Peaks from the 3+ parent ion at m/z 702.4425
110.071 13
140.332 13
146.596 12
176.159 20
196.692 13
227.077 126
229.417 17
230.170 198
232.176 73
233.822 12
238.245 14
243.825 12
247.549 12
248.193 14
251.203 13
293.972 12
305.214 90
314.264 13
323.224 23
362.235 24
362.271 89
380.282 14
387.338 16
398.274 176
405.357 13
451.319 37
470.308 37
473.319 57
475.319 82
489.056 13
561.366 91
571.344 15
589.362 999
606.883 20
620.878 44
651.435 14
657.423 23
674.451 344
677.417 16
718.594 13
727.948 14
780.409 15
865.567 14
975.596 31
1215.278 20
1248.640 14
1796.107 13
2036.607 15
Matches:
- [TMTpro]-QK[TMTpro]EFVITSLK[TMTpro] [0.90]
Modified residues: a TMTpro tag on the N-terminus, a TMTpro tag on K2 and a TMTpro tag on K10 | Calculated mass: 2104.3078 Da | Precursor error: -1.0 ppm | Explained intensity: 8% | Bonds covered: 6 of 9 | From protein: Endoplasmic reticulum transmembrane helix translocase (Atp13a1, A6KAB6) | Position in protein: 838-847 | Taxon: Rattus norvegicus | Precursor neutral mass: 2104.306 Da
Assigned peaks:
110.071 13 unassigned
140.332 13 unassigned
146.596 12 unassigned
176.159 20 unassigned
196.692 13 unassigned
227.077 126 unassigned
229.417 17 unassigned
230.170 198 unassigned
232.176 73 unassigned
233.822 12 unassigned
238.245 14 unassigned
243.825 12 unassigned
247.549 12 unassigned
248.193 14 unassigned
251.203 13 unassigned
293.972 12 unassigned
305.214 90 tag ion
314.264 13 unassigned
323.224 23 unassigned
362.235 24 unassigned
362.271 89 unassigned
380.282 14 unassigned
387.338 16 unassigned
398.274 176 unassigned
405.357 13 unassigned
451.319 37 y1
470.308 37 unassigned
473.319 57 unassigned
475.319 82 unassigned
489.056 13 unassigned
561.366 91 unassigned
571.344 15 b4²⁺
589.362 999 unassigned
606.883 20 unassigned
620.878 44 b5²⁺
651.435 14 y3
657.423 23 unassigned
674.451 344 unassigned
677.417 16 b6²⁺
718.594 13 unassigned
727.948 14 b7²⁺
780.409 15 unassigned
865.567 14 b2
975.596 31 unassigned
1215.278 20 unassigned
1248.640 14 unassigned
1796.107 13 unassigned
2036.607 15 unassigned

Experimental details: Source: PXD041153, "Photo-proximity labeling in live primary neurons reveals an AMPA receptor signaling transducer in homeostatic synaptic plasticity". Sample origin: Rattus norvegicus. Photo-proximity labeling with antibody-conjugated flavin photocatalysts was used in live primary rat neurons to biotinylate and recover proteins near the GluA1 subunit of AMPA receptors. Enriched proteins were quantified by TMT multiplexed proteomics to find interactors, leading to a calcium sensor involved in homeostatic plasticity. The sample: material: primary neurons. The protein sample was treated with trypsin for digestion. Measured on Orbitrap Exploris 480. Multiply charged fragments may be listed at their singly charged m/z, since the data were charge-deconvoluted.